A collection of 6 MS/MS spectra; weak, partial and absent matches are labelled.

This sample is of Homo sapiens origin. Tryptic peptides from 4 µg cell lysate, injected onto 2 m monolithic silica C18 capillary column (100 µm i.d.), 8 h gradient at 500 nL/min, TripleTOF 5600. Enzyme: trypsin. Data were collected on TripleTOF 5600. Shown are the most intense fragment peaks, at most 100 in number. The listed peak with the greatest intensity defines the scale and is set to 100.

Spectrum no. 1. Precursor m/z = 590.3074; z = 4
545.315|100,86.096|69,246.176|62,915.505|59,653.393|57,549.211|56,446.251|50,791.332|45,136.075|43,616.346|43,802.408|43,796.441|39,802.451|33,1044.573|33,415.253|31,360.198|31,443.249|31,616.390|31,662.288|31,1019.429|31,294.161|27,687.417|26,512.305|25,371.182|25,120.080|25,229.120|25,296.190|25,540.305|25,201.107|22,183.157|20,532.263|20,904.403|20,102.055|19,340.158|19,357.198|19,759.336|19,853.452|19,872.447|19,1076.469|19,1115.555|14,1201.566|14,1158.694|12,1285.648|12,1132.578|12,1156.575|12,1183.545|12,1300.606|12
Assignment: LSLEPLPC[Carbamidomethyl]YQLELDAAVAEVK (90%)
Modified residues: carbamidomethylation on C8 | Mass error: -7.8 ppm | Bond coverage: 7 of 20 | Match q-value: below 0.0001
Fragment matches:
L/I immonium: 86.096
E immonium: 102.055
Y immonium: 136.075
y2: 246.176
b4: 443.249
b5: 540.305
b6: 653.393
y7: 687.417
y9: 915.505
y10: 1044.573

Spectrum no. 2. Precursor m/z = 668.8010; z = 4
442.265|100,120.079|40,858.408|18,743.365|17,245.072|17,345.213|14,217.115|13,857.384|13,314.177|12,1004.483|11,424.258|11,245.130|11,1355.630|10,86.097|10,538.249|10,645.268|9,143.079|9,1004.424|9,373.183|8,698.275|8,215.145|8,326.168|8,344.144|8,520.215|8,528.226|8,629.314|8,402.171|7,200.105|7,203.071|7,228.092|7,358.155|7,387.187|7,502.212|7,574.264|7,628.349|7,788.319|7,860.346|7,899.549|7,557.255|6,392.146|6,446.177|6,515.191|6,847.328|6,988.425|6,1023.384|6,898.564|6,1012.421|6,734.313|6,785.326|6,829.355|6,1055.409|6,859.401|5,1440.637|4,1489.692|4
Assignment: [Acetyl]-ASTGSQASDIDEIFGFFNDGEPPTK (90%)
Modified residues: acetylation on the N-terminus | Mass error: -6.6 ppm | Bond coverage: 7 of 24 | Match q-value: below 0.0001
Fragment matches:
L/I immonium: 86.097
F immonium: 120.079
int(QA): 200.105
int(DID): 344.144
y3: 345.213
int(ASDI): 387.187
y4-H2O: 424.258
y4: 442.265
y7: 743.365
b9: 847.328
y8: 857.384
y9: 1004.483
y12: 1355.630

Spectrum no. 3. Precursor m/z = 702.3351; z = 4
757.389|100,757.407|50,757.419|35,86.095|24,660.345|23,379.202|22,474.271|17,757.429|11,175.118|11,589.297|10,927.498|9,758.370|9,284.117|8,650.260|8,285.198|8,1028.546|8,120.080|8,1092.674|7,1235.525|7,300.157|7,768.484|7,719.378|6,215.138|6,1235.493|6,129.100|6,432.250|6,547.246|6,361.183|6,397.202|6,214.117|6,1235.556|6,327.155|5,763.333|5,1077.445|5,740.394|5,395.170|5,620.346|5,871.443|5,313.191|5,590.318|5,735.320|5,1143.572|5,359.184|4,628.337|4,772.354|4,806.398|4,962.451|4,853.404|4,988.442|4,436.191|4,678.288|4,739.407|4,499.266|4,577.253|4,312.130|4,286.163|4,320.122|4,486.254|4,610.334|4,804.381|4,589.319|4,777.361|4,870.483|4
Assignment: GTNIQENEYVKMGAYHTIELEPNR (60%)
Fragment matches:
L/I immonium: 86.095
y1: 175.118
y6^2: 379.202
y8^2: 486.254
y5-H2O: 610.334
y5: 628.337
y6: 757.389
y7: 870.483

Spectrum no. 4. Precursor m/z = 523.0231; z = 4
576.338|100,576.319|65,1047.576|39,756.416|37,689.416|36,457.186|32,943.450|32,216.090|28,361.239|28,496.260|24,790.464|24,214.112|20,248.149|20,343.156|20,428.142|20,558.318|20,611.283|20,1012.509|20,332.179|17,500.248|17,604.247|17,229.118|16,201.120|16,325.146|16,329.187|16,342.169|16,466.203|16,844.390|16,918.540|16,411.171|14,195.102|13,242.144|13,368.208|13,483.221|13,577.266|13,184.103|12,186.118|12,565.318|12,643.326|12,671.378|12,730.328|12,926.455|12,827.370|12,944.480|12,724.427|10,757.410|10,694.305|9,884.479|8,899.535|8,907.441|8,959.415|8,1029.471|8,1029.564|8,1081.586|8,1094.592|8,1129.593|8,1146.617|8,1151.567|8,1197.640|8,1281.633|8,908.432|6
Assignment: VNQWTTNVVEQTLSQLTK (90%)
Modified residues: none | Mass error: -10.4 ppm | Bond coverage: 9 of 17 | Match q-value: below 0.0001
Fragment matches:
b3-NH3: 325.146
b3: 342.169
y3: 361.239
y5-H2O: 558.318
y10-NH3^2: 565.318
y5: 576.338
b5-H2O: 611.283
y12-H2O^2: 671.378
y6: 689.416
y7: 790.464
b7-NH3: 827.370
b7: 844.390
y8: 918.540
b8-NH3: 926.455
b8: 943.450
y9-H2O: 1029.564
y9: 1047.576
y10-NH3: 1129.593
y10: 1146.617
b11-H2O: 1281.633

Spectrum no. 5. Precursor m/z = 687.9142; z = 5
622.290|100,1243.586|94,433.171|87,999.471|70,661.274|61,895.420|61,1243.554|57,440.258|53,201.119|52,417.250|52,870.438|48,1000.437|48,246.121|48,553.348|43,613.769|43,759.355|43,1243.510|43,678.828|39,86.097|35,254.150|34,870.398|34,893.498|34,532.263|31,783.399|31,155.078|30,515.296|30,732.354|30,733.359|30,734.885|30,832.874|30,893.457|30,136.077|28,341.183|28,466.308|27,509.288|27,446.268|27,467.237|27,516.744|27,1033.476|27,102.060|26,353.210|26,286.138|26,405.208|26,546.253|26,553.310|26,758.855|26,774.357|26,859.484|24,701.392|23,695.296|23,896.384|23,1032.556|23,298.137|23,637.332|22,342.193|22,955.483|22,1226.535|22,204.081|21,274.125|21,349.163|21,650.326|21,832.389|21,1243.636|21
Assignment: SPGVVISDDEPGYDLDLFC[Carbamidomethyl]IPNHYAEDLER (90%)
Modified residues: carbamidomethylation on C19 | Mass error: -7.7 ppm | Bond coverage: 14 of 29 | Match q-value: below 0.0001
Fragment matches:
L/I immonium: 86.097
Y immonium: 136.077
int(PGV): 254.150
b4: 341.183
int(PNH): 349.163
y3: 417.250
int(PGYD): 433.171
b5: 440.258
int(PGVVI): 466.308
y8^2: 516.744
y4: 532.263
b6: 553.348
y10-NH3^2: 613.769
y10^2: 622.290
y11^2: 678.828
y6: 732.354
y12^2: 758.855
y12^2 isotope: 759.355
y13^2: 832.389
b9: 870.438
y7: 895.420
b10: 999.471
y10-NH3: 1226.535
y10: 1243.586

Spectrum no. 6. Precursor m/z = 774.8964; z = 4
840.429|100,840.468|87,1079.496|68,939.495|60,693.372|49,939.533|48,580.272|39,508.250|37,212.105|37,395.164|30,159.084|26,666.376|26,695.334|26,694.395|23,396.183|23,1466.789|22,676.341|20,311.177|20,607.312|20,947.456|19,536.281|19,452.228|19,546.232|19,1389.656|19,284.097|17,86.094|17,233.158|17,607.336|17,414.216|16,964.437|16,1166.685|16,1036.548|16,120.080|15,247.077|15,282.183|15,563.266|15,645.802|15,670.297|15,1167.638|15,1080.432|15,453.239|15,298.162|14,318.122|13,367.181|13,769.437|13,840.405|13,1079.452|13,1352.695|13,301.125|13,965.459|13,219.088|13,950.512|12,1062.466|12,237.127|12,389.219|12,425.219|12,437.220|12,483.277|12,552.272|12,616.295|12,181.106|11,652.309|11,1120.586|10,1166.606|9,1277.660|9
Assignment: DAAHLVNQDDPNVLEIWNLVFIQYNR (99%)
Modified residues: none | Mass error: +3.2 ppm | Bond coverage: 13 of 25 | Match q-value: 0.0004
Fragment matches:
L/I immonium: 86.094
F immonium: 120.080
int(FIQ): 389.219
b4: 395.164
int(IWN): 414.216
b8^2: 425.219
y3: 452.228
b5: 508.250
y4-NH3: 563.266
b6: 607.312
b12^2: 645.802
y5-NH3: 676.341
y5: 693.372
b13^2: 695.334
y6: 840.429
y7: 939.495
b9: 964.437
b10-NH3: 1062.466
b10: 1079.496
y10: 1352.695
b13: 1389.656